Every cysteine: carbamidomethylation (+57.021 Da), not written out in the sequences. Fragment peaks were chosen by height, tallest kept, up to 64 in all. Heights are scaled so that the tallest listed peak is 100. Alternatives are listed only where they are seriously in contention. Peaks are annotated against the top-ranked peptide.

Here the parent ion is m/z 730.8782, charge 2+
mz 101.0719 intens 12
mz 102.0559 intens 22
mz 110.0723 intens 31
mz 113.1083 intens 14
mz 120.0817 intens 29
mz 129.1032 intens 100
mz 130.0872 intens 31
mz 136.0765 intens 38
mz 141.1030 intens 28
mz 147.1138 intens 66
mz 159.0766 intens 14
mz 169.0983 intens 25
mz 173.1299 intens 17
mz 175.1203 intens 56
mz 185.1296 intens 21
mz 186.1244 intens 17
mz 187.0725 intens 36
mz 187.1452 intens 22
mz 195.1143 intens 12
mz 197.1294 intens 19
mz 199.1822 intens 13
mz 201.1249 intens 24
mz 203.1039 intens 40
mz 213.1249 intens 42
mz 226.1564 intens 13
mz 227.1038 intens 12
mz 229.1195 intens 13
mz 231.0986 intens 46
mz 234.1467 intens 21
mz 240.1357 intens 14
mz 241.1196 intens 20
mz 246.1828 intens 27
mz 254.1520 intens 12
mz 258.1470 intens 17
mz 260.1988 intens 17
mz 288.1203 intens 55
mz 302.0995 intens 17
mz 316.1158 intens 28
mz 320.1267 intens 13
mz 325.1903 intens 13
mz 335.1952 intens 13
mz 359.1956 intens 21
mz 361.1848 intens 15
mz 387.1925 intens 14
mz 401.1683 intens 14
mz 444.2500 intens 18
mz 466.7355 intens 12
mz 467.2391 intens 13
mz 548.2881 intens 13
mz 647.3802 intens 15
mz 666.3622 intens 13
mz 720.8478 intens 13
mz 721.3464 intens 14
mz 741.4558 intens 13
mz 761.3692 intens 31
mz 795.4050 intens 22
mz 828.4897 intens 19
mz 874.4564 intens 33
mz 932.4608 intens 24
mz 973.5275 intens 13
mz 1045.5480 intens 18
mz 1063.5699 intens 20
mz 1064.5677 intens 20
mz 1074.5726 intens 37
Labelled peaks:
y1 +K 147.1138
y2 +V 246.1828
y7 761.3692
y8 +L 874.4564
y9 +V 973.5275
y10 +T 1074.5726
b2 +TE 231.0986
b3 +G 288.1203
b4 +V 387.1925
y1-H2O 129.1032
y1-NH3 130.0872
a2 203.1039
a4 359.1956
internal-GVT-H2O 240.1357
internal-GVT 258.1470
internal-LGDD 401.1683
Imm-E 102.0559
Putative peptide: TEGVTVLGDDVEVK, probability 99%
Mass error: +0.9 ppm; Intensity explained: 39%; Backbone bonds with an ion: 8 of 13; Source protein: Mannose-1-phosphate guanyltransferase (MPG1, O93827); Residues: 322-335; Neutral mass: 1459.742 Da; Residues whose order the peaks leave open: T1-E2, G8-E12

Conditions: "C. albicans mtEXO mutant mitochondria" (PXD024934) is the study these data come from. Origin (species): Candida albicans. Sample conditions: material: isolated mitochondria; extract: FASP trypsin digest. For digestion, trypsin was used. Fragment spectra were generated by HCD and measured on LTQ Orbitrap Elite.